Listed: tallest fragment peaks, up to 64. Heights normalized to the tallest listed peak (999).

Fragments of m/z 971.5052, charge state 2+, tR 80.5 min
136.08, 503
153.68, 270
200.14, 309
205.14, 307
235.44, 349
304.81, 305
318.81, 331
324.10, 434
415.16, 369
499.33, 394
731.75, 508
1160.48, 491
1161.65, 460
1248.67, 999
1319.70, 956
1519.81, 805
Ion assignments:
1248.67: y11
1319.70: y12
1519.81: y14
136.08: imm(Y)
1161.65: y10
324.10: b2
Best hit: YC[Carbamidomethyl]VSLASGLDALWIAFR, 90%
Modifications: carbamidomethylation on C2
Formula: C90H136N22O24S
Theoretical neutral mass: 1940.9819 Da
Precursor error: +7.2 ppm
Matched intensity: 53%
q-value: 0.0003
Protein: DegT/DnrJ/EryC1/StrS aminotransferase family protein (ANACAC_00204, B0M9A2)
Species: Anaerostipes caccae

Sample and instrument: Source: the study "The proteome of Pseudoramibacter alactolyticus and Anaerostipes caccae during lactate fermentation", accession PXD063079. Organisms in this study: Anaerostipes caccae and Pseudoramibacter alactolyticus. Sample details: material: cells; time: mid-exponential phase. Digestion protease: trypsin. Instrument and fragmentation method: Q Exactive, HCD.